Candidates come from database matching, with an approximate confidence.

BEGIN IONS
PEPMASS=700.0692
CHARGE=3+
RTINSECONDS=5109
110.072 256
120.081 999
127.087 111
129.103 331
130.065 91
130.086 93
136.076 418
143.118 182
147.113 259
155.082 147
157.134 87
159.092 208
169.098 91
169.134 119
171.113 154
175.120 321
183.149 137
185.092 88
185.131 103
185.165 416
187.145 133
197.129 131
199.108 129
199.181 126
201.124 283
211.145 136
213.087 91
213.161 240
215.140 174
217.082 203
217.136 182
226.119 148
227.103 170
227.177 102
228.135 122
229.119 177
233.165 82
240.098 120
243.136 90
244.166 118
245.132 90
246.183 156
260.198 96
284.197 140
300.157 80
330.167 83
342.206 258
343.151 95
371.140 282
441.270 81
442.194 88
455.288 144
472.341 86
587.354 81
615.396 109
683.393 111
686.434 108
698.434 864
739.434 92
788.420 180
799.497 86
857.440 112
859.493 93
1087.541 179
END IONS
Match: VIAAFLLAVLGGNASPSAADLK (highly likely, 90%)
Elemental formula: C96H160N24O28
Intensity explained: 30%
Bond coverage: 7 of 21
Residues whose order the peaks leave open: V1-I2, A4-L6, L7-L10, G11-A14, S15-D20
Assigned peaks: 147.113 is y(1) +K | 260.198 is y(2) +L | 788.420 is y(8) | 1087.541 is y(12) | 213.161 is b(2) +VI | 284.197 is b(3) +A | 615.396 is b(6) +AFL | 129.103 is y(1)-H2O | 130.086 is y(1)-NH3 | 185.165 is a(2) | 228.135 is LGG internal | 300.157 is ADL internal | 442.194 is PSAAD internal | 120.081 is F immonium

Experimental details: Enzymatic digestion was performed using trypsin. Fragmentation | HCD.